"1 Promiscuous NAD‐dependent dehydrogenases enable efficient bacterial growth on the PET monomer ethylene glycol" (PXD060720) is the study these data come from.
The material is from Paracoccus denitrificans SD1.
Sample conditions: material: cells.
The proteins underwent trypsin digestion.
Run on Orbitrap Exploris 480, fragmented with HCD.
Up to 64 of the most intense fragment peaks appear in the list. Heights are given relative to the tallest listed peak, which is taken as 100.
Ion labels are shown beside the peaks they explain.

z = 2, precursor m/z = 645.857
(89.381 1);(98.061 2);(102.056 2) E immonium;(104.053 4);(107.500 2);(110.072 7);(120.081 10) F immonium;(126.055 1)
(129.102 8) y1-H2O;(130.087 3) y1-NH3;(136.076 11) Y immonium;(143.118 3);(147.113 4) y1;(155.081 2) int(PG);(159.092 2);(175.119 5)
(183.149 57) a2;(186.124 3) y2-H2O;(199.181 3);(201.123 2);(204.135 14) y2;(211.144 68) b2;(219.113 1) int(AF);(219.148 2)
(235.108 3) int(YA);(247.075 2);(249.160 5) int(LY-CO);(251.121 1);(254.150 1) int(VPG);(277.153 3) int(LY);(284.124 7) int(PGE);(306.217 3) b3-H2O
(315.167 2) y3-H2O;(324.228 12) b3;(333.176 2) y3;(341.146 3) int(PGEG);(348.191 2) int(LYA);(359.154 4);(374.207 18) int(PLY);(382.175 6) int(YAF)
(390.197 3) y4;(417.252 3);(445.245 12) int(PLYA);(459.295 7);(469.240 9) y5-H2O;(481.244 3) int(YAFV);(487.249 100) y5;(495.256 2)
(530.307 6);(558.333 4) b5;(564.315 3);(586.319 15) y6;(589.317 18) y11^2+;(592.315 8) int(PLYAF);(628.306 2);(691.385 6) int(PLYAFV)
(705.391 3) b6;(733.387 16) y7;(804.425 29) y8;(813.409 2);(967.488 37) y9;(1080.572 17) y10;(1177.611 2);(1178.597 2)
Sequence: LPLYAFVPGEGK
How sure: 99%
Modifications: none; Monoisotopic mass: 1289.7020 Da; Explained intensity: 88%; Backbone bonds with an ion: 11 of 11; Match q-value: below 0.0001; Neutral mass: 1289.699 Da; Residues whose order the peaks leave open: none